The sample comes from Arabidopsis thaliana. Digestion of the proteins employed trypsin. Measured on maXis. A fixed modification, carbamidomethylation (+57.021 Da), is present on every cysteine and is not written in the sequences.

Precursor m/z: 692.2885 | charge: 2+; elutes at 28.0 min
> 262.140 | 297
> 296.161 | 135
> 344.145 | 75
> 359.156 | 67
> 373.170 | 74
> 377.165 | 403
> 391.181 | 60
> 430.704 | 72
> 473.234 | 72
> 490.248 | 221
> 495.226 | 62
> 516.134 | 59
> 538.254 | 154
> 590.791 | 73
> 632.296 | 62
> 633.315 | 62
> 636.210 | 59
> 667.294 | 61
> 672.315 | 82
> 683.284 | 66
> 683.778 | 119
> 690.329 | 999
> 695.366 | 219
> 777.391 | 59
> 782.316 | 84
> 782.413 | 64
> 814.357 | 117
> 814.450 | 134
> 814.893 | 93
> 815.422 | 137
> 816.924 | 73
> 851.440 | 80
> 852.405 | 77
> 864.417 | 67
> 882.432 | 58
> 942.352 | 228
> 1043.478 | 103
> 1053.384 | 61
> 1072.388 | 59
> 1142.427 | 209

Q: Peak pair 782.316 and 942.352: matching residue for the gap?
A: The interval measures 160.036 and matches cysteine (C) with carbamidomethylation, residue mass 160.031.

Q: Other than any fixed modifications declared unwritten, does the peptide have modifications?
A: No, none to report.

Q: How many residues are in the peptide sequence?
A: Number of residues: 11.

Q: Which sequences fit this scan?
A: QLAECDEFEDK - 0.99

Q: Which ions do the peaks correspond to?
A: y2 = 262.140, y3 = 391.181, y4 = 538.254, y5 = 667.294, y6 = 782.316, y7 = 942.352, y9 = 1142.427, y3-H2O = 373.170, y8-H2O = 1053.384, b3-NH3 = 296.161, p-H2O 2+ = 683.284, p-NH3 2+ = 683.778